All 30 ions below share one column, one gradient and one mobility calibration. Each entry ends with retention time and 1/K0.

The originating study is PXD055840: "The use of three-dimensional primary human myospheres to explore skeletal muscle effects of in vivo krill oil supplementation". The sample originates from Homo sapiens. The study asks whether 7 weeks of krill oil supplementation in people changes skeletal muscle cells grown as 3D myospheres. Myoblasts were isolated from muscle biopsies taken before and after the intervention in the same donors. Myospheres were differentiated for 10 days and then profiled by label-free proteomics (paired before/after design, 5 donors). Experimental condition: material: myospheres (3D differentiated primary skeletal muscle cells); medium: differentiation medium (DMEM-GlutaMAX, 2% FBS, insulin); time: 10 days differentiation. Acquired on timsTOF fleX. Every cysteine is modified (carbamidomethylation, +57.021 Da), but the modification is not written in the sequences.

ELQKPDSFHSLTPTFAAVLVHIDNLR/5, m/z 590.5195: 38.6 min, 1/K0 0.905
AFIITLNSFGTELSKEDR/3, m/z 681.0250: 35.3 min, 1/K0 0.892
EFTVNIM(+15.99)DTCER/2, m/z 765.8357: 24.3 min, 1/K0 0.986
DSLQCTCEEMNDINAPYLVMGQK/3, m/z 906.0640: 34.7 min, 1/K0 1.023
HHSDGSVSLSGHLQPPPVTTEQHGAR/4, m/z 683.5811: 16.5 min, 1/K0 0.915
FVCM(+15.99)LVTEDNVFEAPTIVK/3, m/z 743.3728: 36.1 min, 1/K0 0.941
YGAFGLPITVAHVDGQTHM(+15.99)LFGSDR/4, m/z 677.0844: 33.8 min, 1/K0 0.940
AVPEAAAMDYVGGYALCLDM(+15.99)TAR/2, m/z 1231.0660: 37.8 min, 1/K0 1.267
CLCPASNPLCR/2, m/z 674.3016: 20.4 min, 1/K0 0.918
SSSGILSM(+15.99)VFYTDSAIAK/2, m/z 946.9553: 36.0 min, 1/K0 1.122
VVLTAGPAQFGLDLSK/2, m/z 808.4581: 35.2 min, 1/K0 1.048
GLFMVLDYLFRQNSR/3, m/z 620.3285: 36.3 min, 1/K0 0.897
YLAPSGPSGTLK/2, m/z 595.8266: 18.0 min, 1/K0 0.857
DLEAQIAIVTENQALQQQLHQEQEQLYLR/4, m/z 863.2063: 40.9 min, 1/K0 1.018
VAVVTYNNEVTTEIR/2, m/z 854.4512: 24.9 min, 1/K0 1.043
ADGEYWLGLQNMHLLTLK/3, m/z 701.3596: 39.1 min, 1/K0 0.902
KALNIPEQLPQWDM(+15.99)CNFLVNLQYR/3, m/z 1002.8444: 38.6 min, 1/K0 1.000
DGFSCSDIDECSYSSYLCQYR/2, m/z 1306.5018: 32.9 min, 1/K0 1.257
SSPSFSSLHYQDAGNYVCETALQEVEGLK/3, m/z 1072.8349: 36.5 min, 1/K0 1.058
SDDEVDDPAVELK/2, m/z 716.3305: 21.5 min, 1/K0 0.933
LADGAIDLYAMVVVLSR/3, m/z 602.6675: 42.1 min, 1/K0 0.903
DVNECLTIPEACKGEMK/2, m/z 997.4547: 22.9 min, 1/K0 1.119
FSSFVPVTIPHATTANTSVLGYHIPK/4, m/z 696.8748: 33.2 min, 1/K0 0.977
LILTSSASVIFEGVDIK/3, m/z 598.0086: 39.8 min, 1/K0 0.871
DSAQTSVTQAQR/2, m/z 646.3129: 7.6 min, 1/K0 0.875
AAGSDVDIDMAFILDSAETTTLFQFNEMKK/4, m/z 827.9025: 42.1 min, 1/K0 1.005
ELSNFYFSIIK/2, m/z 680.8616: 37.9 min, 1/K0 0.937
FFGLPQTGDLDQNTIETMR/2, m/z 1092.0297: 36.7 min, 1/K0 1.182
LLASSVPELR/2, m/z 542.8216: 22.6 min, 1/K0 0.858
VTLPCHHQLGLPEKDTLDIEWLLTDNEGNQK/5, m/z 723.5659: 34.7 min, 1/K0 0.986